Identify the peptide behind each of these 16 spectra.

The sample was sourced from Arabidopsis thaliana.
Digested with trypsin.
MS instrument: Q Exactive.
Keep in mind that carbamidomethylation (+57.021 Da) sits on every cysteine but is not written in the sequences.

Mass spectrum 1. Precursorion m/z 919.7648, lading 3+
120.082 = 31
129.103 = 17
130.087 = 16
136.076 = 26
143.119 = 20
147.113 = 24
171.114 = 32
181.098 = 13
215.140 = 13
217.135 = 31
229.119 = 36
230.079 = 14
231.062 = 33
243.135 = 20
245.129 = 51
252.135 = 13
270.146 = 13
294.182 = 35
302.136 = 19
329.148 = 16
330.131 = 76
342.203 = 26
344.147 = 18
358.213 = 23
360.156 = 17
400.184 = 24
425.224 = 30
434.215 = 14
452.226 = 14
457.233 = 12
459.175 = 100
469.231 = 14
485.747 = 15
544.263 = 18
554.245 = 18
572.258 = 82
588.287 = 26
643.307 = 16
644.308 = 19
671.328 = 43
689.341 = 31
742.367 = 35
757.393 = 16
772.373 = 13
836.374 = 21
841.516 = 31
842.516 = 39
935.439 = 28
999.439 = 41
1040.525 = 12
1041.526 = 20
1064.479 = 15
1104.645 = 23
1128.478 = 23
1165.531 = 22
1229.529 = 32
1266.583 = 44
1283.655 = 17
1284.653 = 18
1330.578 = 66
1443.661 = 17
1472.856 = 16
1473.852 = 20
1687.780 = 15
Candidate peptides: {"DDVELVAVNDPFITTEYM[+15.9949]TYMFK": "99%"}
Identified fragments: 120.08 (immonium F); 129.10 (y1-18); 130.09 (y1-17); 136.08 (immonium Y); 143.12 (internal VA-28); 147.11 (y1); 171.11 (internal VA); 215.14 (internal IT); 217.14 (internal PF-28); 229.12 (internal VE); 230.08 (internal ND); 231.06 (b2); 243.14 (internal EL); 245.13 (internal PF); 294.18 (y2); 302.14 (a3); 329.15 (internal VND); 330.13 (b3); 342.20 (internal VEL); 344.15 (internal DVE); 358.21 (internal PFI); 360.16 (internal DPF); 400.18 (internal AVND); 425.22 (y3); 457.23 (internal DVEL); 459.18 (b4); 544.26 (a5); 554.25 (b5-18); 572.26 (b5); 588.29 (y4); 671.33 (b6); 689.34 (y5); 742.37 (b7); 772.37 (y6-64); 836.37 (y6); 935.44 (y7-64); 999.44 (y7); 1064.48 (y8-64); 1128.48 (y8); 1165.53 (y9-64); 1229.53 (y9); 1266.58 (y10-64); 1330.58 (y10); 1443.66 (y11); 1687.78 (y13)

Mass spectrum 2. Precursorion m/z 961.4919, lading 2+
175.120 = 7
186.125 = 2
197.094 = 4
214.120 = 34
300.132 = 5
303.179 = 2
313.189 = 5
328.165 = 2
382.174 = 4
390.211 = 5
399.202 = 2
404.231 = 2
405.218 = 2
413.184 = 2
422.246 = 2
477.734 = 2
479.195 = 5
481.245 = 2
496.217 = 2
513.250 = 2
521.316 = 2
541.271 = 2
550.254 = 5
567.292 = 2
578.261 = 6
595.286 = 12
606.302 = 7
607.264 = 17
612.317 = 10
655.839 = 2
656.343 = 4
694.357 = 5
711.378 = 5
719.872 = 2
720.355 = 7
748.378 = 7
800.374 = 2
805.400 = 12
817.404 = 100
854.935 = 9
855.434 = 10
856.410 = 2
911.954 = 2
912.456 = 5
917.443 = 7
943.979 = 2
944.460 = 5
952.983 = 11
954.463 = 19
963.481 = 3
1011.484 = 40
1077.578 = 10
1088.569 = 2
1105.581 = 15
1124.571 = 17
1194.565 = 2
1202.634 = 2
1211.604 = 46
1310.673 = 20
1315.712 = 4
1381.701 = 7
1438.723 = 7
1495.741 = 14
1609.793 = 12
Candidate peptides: {"VNVNGGAVSLGHPLGCSGAR": "99%"}
Identified fragments: 175.12 (y1); 186.13 (a2); 197.09 (b2-17); 214.12 (b2); 300.13 (internal NGGA); 303.18 (y3); 313.19 (b3); 328.17 (internal NVN); 390.21 (y4); 541.27 (b6); 595.29 (b7-17); 606.30 (y12(2+)); 607.26 (y6); 612.32 (b7); 655.84 (y13(2+)); 694.36 (b8-17); 711.38 (b8); 719.87 (y15(2+)); 720.36 (y7); 748.38 (y16(2+)); 800.37 (y8-17); 805.40 (y17(2+)); 817.40 (y8); 854.94 (y18(2+)); 855.43 (y18(2+) M+1); 911.95 (y19(2+)); 952.98 (p-17(2+)); 954.46 (y9); 1011.48 (y10); 1077.58 (a12); 1105.58 (b12); 1124.57 (y11); 1194.57 (y12-17); 1202.63 (b13); 1211.60 (y12); 1310.67 (y13); 1315.71 (b14); 1381.70 (y14); 1438.72 (y15); 1495.74 (y16); 1609.79 (y17)

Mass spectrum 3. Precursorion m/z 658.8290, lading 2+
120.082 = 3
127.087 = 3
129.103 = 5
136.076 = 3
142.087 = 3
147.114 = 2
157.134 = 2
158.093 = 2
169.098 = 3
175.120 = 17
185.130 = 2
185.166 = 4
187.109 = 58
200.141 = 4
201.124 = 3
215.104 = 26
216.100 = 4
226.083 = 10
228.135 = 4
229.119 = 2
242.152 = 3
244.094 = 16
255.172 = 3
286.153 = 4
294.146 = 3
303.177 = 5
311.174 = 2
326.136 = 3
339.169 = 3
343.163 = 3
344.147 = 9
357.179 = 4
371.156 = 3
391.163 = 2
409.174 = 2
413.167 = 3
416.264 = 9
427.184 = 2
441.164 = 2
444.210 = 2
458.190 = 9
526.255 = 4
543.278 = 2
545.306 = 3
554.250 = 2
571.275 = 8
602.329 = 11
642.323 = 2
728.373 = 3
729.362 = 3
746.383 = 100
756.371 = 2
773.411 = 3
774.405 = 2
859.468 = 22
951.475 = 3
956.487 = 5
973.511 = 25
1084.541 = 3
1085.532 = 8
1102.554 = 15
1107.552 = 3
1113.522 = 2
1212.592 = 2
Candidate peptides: {"DVENLSGGELQR": "99%"}
Identified fragments: 158.09 (y1-17); 175.12 (y1); 187.11 (a2); 200.14 (internal NL-28); 201.12 (internal LS); 215.10 (b2); 216.10 (internal EN-28); 226.08 (internal EN-18); 228.14 (internal NL); 229.12 (internal VE); 242.15 (internal LQ); 244.09 (internal EN); 286.15 (y2-17); 303.18 (y2); 326.14 (b3-18); 339.17 (internal ENL-18); 343.16 (internal VEN); 344.15 (b3); 357.18 (internal ENL); 416.26 (y3); 441.16 (b4-17); 444.21 (internal ENLS); 458.19 (b4); 543.28 (a5); 545.31 (y4); 554.25 (b5-17); 571.28 (b5); 602.33 (y5); 642.32 (y6-17); 728.37 (y7-18); 729.36 (y7-17); 746.38 (y7); 859.47 (y8); 956.49 (y9-17); 973.51 (y9); 1084.54 (y10-18); 1085.53 (y10-17); 1102.55 (y10)

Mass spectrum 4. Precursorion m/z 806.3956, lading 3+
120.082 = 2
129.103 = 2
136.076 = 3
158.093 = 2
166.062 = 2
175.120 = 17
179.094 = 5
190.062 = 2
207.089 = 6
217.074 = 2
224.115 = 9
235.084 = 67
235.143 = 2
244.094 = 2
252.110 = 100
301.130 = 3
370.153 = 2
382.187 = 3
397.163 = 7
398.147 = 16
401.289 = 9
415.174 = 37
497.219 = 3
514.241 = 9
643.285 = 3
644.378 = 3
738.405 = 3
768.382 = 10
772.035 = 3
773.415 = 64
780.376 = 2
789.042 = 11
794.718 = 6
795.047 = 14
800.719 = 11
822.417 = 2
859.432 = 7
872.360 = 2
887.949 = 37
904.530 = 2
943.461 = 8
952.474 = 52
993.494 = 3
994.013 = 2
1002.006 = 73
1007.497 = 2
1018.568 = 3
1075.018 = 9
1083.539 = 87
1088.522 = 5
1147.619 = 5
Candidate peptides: {"NHYVEGGDAGNRENFINELIR": "99%"}
Identified fragments: 120.08 (immonium F); 136.08 (immonium Y); 158.09 (y1-17); 175.12 (y1); 224.12 (a2); 235.08 (b2-17); 244.09 (internal EN); 252.11 (b2); 301.13 (internal HY); 397.16 (b3-18); 398.15 (b3-17); 401.29 (y3); 415.17 (b3); 497.22 (b4-17); 514.24 (b4); 643.29 (b5); 644.38 (y5); 768.38 (y20(3+)); 773.42 (y13(2+)); 800.72 (p-17(3+)); 822.42 (y14-17(2+)); 859.43 (y15(2+)); 872.36 (b8); 887.95 (y16(2+)); 904.53 (y7); 943.46 (y17-18(2+)); 952.47 (y17(2+)); 993.49 (y18-17(2+)); 1002.01 (y18(2+)); 1018.57 (y8); 1075.02 (y19-17(2+)); 1083.54 (y19(2+)); 1147.62 (y9)

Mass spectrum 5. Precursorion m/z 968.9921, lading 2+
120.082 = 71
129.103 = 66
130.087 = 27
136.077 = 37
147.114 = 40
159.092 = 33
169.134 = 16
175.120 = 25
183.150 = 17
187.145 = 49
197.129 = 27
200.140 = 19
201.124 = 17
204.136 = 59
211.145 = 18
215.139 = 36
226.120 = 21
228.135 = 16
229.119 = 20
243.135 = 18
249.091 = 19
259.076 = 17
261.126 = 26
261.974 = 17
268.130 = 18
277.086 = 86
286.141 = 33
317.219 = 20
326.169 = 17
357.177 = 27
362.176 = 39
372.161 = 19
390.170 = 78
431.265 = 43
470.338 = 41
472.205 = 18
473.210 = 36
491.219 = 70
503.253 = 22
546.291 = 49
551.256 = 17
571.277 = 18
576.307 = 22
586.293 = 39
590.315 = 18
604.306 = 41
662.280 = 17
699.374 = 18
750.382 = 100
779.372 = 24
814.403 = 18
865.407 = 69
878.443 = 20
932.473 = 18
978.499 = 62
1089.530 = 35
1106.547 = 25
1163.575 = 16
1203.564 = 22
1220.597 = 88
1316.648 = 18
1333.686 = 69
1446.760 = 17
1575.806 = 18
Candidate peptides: {"TLM[+15.9949]ELLNQLDGFDNLGK": "99%"}
Identified fragments: 120.08 (immonium F); 129.10 (y1-18); 130.09 (y1-17); 147.11 (y1); 187.15 (a2); 197.13 (b2-18); 200.14 (internal LN-28); 201.12 (internal LD-28); 204.14 (y2); 215.14 (b2); 228.14 (internal LN); 229.12 (internal LD); 243.14 (internal EL); 249.09 (internal M[+15.9949]E-28); 259.08 (internal M[+15.9949]E-18); 261.13 (internal LM[+15.9949]); 277.09 (internal M[+15.9949]E); 286.14 (internal LDG); 317.22 (y3); 357.18 (internal QLD); 362.18 (b3); 372.16 (internal LM[+15.9949]E-18); 390.17 (internal LM[+15.9949]E); 431.27 (y4); 473.21 (b4-18); 491.22 (b4); 503.25 (internal LM[+15.9949]EL); 546.29 (y5); 576.31 (a5); 586.29 (b5-18); 604.31 (b5); 699.37 (b6-18); 750.38 (y7); 814.40 (b7-17); 865.41 (y8); 978.50 (y9); 1089.53 (y10-17); 1106.55 (y10); 1203.56 (y11-17); 1220.60 (y11); 1316.65 (y12-17); 1333.69 (y12); 1446.76 (y13); 1575.81 (y14)

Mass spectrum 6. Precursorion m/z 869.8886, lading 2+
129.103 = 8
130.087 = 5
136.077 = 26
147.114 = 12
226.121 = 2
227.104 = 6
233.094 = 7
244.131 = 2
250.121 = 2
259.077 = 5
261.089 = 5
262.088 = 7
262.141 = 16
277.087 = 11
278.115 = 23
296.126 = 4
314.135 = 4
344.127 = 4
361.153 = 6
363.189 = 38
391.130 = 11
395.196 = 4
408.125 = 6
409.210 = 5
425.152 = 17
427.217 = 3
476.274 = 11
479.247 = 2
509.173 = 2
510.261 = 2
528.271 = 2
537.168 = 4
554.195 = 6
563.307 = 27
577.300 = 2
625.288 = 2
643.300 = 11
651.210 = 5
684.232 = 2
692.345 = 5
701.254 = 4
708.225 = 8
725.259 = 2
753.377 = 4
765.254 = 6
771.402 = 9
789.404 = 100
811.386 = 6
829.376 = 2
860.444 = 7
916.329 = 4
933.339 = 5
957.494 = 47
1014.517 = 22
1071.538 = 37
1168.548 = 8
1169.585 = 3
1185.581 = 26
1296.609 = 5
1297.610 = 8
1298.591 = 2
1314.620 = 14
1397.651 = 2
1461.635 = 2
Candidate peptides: {"YNM[+15.9949]ENGGPAPESITDK": "99%"}
Identified fragments: 129.10 (y1-18); 130.09 (y1-17); 136.08 (immonium Y); 147.11 (y1); 226.12 (internal GPA); 227.10 (internal PE); 244.13 (y2-18); 250.12 (a2); 259.08 (internal M[+15.9949]E-18); 261.09 (b2-17); 262.09 (internal NM[+15.9949]); 262.14 (y2); 277.09 (internal M[+15.9949]E); 278.12 (b2); 296.13 (internal PES-18); 314.14 (internal PES); 361.15 (b3-64); 363.19 (y3); 391.13 (internal NM[+15.9949]E); 395.20 (internal PAPE); 408.13 (b3-17); 425.15 (b3); 476.27 (y4); 479.25 (y9(2+)); 528.27 (internal PESIT); 537.17 (b4-17); 554.20 (b4); 563.31 (y5); 643.30 (internal PESITD); 651.21 (b5-17); 692.35 (y6); 725.26 (b6); 765.25 (b7-17); 789.40 (y7); 860.44 (y8); 933.34 (b9-17); 957.49 (y9); 1014.52 (y10); 1071.54 (y11); 1168.55 (y12-17); 1185.58 (y12); 1296.61 (y13-18); 1297.61 (y13-18 M+1); 1314.62 (y13)

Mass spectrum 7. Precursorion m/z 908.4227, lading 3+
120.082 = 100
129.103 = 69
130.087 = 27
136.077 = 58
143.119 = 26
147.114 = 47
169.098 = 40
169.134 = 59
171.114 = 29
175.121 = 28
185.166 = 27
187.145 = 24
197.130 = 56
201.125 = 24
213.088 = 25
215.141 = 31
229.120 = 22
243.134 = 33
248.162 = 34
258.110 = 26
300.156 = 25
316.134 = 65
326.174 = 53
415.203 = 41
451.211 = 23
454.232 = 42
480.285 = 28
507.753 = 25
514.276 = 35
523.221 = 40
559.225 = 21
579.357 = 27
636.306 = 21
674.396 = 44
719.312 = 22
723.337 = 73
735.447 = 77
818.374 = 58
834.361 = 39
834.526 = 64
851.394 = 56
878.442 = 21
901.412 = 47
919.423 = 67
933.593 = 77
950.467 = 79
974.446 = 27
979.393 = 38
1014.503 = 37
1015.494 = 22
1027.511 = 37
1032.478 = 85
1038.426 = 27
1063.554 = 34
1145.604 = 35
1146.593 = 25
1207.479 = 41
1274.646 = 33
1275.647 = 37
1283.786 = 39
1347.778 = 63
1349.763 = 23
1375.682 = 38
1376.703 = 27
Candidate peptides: {"YTFM[+15.9949]YQEPMPVEQLVQSLCDTK": "99%"}
Identified fragments: 120.08 (immonium F); 129.10 (y1-18); 130.09 (y1-17); 136.08 (immonium Y); 147.11 (y1); 248.16 (y2); 326.17 (internal PVE); 454.23 (internal PVEQ); 523.22 (y4); 559.23 (b4); 636.31 (y5); 723.34 (y6); 851.39 (y7); 950.47 (y8); 979.39 (b7); 1063.55 (y9); 1207.48 (b9)

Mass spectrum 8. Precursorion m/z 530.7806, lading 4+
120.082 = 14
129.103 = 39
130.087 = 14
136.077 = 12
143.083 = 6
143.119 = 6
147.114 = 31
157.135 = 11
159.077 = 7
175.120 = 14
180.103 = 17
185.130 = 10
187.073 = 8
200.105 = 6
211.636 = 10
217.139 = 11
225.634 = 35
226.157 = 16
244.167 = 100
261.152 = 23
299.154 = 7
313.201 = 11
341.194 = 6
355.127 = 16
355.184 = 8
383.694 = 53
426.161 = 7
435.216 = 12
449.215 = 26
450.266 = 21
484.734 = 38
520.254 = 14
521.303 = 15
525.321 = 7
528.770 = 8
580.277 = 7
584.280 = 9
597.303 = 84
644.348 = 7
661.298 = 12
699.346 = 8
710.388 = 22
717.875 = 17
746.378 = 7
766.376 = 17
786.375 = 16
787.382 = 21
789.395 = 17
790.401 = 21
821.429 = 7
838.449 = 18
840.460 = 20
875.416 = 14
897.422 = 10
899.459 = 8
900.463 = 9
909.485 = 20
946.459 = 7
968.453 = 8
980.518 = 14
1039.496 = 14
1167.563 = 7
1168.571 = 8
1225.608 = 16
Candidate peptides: {"RGVHAMGGMAAQIPIRDDPK": "99%"}
Identified fragments: 129.10 (y1-18); 130.09 (y1-17); 143.08 (internal AA); 147.11 (y1); 180.10 (y3(2+)); 200.11 (internal AQ); 225.63 (b4(2+)); 226.16 (y2-18); 244.17 (y2); 261.15 (b5(2+)); 313.20 (b3); 355.18 (b7(2+)); 383.69 (b8(2+)); 449.22 (b9(2+)); 450.27 (b4); 484.73 (b10(2+)); 520.25 (b11(2+)); 521.30 (b5); 584.28 (b12(2+)); 597.30 (internal PIRDD); 766.38 (b8); 840.46 (y7); 897.42 (b9); 968.45 (b10); 1039.50 (b11); 1167.56 (b12); 1168.57 (b12 M+1)

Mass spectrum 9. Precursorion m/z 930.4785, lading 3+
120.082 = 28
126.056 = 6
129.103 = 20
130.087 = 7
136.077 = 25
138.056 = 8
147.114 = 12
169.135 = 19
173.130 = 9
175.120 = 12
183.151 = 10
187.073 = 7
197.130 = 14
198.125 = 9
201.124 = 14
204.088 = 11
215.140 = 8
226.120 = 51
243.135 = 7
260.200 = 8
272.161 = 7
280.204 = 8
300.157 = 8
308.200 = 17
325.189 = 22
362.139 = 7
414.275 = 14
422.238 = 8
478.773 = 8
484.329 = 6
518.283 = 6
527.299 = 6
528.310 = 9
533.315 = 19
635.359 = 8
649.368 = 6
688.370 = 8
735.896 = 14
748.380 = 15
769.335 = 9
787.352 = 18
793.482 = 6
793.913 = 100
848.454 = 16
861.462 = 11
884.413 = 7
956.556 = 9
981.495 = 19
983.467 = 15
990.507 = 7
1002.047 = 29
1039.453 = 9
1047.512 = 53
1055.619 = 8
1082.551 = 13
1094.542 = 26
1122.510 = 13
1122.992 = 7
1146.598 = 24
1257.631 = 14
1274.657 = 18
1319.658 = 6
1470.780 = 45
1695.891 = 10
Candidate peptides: {"SLAQEEEPPIPQPVQVGEITEEELK": "99%"}
Identified fragments: 129.10 (y1-18); 130.09 (y1-17); 147.11 (y1); 173.13 (a2); 201.12 (b2); 260.20 (y2); 272.16 (b3); 300.16 (internal GEI); 308.20 (internal PPI); 325.19 (internal QPV); 518.28 (y4); 533.32 (internal PPIPQ); 649.37 (internal PQPVQV); 735.90 (y13(2+)); 748.38 (y6); 769.34 (b7-18); 787.35 (b7); 848.45 (y15(2+)); 861.46 (y7); 884.41 (b8); 990.51 (y8); 1002.05 (y18(2+)); 1094.54 (b10); 1146.60 (y10); 1257.63 (y11-17); 1274.66 (y11); 1319.66 (b12); 1470.78 (y13); 1695.89 (y15)

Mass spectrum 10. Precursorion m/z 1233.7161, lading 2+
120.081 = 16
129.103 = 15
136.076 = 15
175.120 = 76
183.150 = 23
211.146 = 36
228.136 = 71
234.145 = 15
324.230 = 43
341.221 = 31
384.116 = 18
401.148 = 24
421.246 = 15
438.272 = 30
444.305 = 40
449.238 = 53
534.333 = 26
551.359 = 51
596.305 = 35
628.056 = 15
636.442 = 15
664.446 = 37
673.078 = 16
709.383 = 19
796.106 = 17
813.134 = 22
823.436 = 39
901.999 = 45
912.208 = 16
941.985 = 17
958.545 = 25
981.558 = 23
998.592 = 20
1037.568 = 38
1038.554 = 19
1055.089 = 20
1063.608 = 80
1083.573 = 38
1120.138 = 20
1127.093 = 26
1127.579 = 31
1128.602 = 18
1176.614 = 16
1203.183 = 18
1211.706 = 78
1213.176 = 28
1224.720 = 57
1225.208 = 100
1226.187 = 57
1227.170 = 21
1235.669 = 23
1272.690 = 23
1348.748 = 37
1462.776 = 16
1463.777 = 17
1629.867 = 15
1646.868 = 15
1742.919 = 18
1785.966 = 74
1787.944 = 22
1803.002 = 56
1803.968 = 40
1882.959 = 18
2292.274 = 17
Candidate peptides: {"LNLPILPTTTIGSFPQTVELRR": "90%"}
Identified fragments: 120.08 (immonium F); 175.12 (y1); 183.15 (internal LP-28); 211.15 (internal LP); 228.14 (b2); 324.23 (internal LPI); 341.22 (b3); 421.25 (b4-17); 438.27 (b4); 444.31 (y3); 534.33 (b5-17); 551.36 (b5); 664.45 (b6); 902.00 (y16(2+)); 958.55 (y17(2+)); 981.56 (y8-17); 998.59 (y8); 1055.09 (y19-17(2+)); 1063.61 (y19(2+)); 1120.14 (y20(2+)); 1128.60 (y9-17); 1224.72 (p-18(2+)); 1225.21 (p-17(2+)); 1272.69 (y11-17); 1785.97 (y16-17); 1803.00 (y16); 2292.27 (b21)

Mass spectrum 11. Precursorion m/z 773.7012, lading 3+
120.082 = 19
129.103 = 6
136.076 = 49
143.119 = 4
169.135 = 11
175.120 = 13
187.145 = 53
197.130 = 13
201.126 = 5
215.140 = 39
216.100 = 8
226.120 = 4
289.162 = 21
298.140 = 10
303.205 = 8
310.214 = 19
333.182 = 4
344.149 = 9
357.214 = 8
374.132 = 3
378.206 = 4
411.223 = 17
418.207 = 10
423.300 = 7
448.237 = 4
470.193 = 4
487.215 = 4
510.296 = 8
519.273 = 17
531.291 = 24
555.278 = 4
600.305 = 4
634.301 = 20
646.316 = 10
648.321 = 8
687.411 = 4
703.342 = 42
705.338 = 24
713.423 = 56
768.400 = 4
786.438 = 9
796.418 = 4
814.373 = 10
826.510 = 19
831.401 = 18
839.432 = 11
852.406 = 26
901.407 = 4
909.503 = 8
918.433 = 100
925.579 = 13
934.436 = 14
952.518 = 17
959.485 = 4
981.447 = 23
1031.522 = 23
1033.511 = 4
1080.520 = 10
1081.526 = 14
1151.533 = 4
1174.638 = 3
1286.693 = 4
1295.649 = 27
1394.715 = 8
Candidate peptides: {"AGAGSATLSM[+15.9949]AYAAVEFADACLR": "90%"}
Identified fragments: 120.08 (immonium F); 136.08 (immonium Y); 175.12 (y1); 216.10 (internal AGS); 448.24 (y3); 519.27 (y4); 634.30 (y5); 705.34 (y6); 852.41 (y7); 934.44 (b11); 981.45 (y8); 1080.52 (y9)

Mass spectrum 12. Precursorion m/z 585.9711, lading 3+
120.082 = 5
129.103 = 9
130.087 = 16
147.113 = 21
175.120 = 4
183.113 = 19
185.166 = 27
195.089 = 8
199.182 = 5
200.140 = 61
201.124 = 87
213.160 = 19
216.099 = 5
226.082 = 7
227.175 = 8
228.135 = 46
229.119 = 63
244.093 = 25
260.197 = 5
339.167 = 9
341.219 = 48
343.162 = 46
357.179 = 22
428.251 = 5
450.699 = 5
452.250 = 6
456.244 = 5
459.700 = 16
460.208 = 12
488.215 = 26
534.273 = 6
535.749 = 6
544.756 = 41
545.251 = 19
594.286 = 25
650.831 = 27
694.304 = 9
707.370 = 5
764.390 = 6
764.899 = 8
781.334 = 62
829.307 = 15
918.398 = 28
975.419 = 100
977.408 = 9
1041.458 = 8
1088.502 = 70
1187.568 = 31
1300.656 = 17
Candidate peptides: {"VENILVIGHSCCGGIK": "99%"}
Identified fragments: 129.10 (y1-18); 130.09 (y1-17); 147.11 (y1); 185.17 (internal LV-28); 195.09 (internal GH); 199.18 (internal IL-28); 200.14 (internal NI-28); 201.12 (a2); 213.16 (internal LV); 216.10 (internal EN-28); 226.08 (internal EN-18); 227.18 (internal IL); 228.14 (internal NI); 229.12 (b2); 244.09 (internal EN); 260.20 (y2); 339.17 (internal ENI-18); 341.22 (internal NIL); 343.16 (b3); 357.18 (internal ENI); 428.25 (a4); 450.70 (y8-18(2+)); 456.24 (b4); 459.70 (y8(2+)); 488.22 (y9(2+)); 534.27 (y5); 535.75 (y10-18(2+)); 544.76 (y10(2+)); 594.29 (y11(2+)); 650.83 (y12(2+)); 694.30 (y6); 707.37 (y13(2+)); 764.39 (y14(2+)); 781.33 (y7); 918.40 (y8); 975.42 (y9); 1088.50 (y10); 1187.57 (y11); 1300.66 (y12)

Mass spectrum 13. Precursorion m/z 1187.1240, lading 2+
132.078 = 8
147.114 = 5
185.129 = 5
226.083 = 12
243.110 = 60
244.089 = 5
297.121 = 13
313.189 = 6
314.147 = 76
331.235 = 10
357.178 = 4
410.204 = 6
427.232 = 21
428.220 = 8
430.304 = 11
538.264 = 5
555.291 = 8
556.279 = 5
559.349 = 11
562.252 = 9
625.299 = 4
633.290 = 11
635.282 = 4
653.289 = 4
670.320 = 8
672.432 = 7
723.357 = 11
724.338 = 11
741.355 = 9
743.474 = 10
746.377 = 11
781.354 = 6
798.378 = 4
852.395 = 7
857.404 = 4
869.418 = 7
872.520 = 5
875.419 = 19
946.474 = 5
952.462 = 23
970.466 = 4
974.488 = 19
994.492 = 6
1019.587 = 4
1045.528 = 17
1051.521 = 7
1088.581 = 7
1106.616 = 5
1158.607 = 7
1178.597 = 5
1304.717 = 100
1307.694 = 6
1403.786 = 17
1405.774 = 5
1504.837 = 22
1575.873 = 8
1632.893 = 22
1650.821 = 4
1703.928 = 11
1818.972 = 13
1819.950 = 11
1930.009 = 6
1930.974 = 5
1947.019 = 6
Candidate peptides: {"NQALQDAGATVPTSFEALEVAIK": "99%"}
Identified fragments: 147.11 (y1); 185.13 (internal AL); 226.08 (b2-17); 243.11 (b2); 297.12 (b3-17); 313.19 (internal QAL); 314.15 (b3); 331.24 (y3); 357.18 (internal LQD); 410.20 (b4-17); 427.23 (b4); 428.22 (internal ALQD); 430.30 (y4); 538.26 (b5-17); 555.29 (b5); 559.35 (y5); 562.25 (internal PTSFE); 633.29 (internal PTSFEA); 653.29 (b6-17); 670.32 (b6); 672.43 (y6); 724.34 (b7-17); 741.36 (b7); 743.47 (y7); 781.35 (b8-17); 798.38 (b8); 852.40 (b9-17); 869.42 (b9); 872.52 (y8); 952.46 (b10-18); 970.47 (b10); 1019.59 (y9); 1051.52 (b11-18); 1106.62 (y10); 1304.72 (y12); 1403.79 (y13); 1504.84 (y14); 1575.87 (y15); 1632.89 (y16); 1703.93 (y17); 1818.97 (y18); 1930.01 (y19-17); 1947.02 (y19)

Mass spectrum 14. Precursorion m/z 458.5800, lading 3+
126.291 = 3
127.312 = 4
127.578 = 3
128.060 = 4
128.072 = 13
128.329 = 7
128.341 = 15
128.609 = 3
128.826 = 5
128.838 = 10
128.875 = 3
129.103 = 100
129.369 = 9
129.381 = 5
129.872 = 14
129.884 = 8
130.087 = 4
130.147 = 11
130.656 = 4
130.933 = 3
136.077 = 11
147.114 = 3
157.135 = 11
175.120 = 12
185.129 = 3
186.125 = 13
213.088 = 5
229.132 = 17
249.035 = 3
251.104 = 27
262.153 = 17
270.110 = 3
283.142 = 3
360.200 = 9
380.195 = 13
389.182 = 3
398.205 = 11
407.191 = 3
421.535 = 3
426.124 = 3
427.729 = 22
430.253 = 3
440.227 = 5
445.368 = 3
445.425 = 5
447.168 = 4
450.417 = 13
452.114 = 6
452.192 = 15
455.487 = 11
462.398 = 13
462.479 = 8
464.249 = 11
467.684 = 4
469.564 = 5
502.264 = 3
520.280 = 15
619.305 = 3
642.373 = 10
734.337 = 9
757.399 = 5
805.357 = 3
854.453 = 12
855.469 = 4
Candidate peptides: {"DYKIPDGKPANR": "99%"}
Identified fragments: 136.08 (immonium Y); 175.12 (y1); 229.13 (y4(2+)); 251.10 (a2); 270.11 (internal PDG); 283.14 (internal PAN); 360.20 (y3); 389.18 (b3-18); 398.21 (internal PDGK); 407.19 (b3); 427.73 (y8(2+)); 440.23 (y4-17); 502.26 (b4-18); 520.28 (b4); 642.37 (y6); 757.40 (y7); 854.45 (y8)

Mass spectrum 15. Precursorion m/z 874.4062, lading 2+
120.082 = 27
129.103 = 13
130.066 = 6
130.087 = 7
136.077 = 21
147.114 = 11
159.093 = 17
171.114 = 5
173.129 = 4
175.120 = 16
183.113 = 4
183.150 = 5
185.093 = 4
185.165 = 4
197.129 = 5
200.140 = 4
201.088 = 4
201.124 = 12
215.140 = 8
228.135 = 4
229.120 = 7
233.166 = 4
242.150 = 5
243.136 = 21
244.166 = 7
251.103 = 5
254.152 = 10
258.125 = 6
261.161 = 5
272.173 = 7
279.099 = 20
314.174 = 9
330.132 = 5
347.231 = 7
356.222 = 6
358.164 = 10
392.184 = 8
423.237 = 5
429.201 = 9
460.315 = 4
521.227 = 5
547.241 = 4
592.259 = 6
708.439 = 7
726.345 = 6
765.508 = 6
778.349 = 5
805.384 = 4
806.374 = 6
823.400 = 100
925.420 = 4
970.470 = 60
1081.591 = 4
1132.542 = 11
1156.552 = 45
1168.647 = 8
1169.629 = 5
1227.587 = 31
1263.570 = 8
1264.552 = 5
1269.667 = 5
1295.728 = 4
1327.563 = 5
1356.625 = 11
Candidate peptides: {"YDLEAWFPSSETFR": "99%"}
Identified fragments: 120.08 (immonium F); 136.08 (immonium Y); 159.09 (immonium W); 175.12 (y1); 185.09 (internal PS); 201.09 (internal EA); 201.12 (internal DL-28); 215.14 (internal LE-28); 229.12 (internal DL); 243.14 (internal LE); 251.10 (a2); 258.13 (internal AW); 279.10 (b2); 314.17 (internal LEA); 358.16 (internal DLE); 392.18 (b3); 423.24 (y3); 429.20 (internal DLEA); 521.23 (b4); 592.26 (b5); 726.35 (y6); 778.35 (b6); 805.38 (y7-18); 806.37 (y7-17); 823.40 (y7); 925.42 (b7); 970.47 (y8); 1156.55 (y9); 1227.59 (y10); 1356.63 (y11)

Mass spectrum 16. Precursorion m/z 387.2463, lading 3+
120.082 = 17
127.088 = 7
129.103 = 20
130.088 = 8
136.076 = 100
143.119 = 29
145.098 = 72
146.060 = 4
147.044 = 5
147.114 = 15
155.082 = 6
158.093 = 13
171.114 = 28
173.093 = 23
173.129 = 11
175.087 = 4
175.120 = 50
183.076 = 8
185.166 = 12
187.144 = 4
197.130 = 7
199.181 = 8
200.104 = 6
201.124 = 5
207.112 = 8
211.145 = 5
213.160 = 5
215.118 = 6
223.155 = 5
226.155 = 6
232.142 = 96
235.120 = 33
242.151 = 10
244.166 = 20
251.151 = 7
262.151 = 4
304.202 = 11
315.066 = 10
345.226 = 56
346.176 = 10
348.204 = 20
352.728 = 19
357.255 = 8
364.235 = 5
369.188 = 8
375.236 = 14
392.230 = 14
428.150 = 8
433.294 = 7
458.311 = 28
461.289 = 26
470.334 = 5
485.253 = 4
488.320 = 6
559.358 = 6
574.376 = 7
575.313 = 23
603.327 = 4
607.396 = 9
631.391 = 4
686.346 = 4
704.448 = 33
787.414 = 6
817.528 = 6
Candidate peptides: {"TAAVLPHILPK": "99%"}
Identified fragments: 129.10 (y1-18); 130.09 (y1-17); 145.10 (a2); 147.11 (y1); 155.08 (b2-18); 173.09 (b2); 226.16 (y2-18); 242.15 (internal AAV); 244.17 (y2); 304.20 (y5(2+)); 348.20 (internal LPH); 352.73 (y6(2+)); 357.26 (y3); 364.24 (internal HIL); 461.29 (internal LPHI); 470.33 (y4); 607.40 (y5); 704.45 (y6); 817.53 (y7)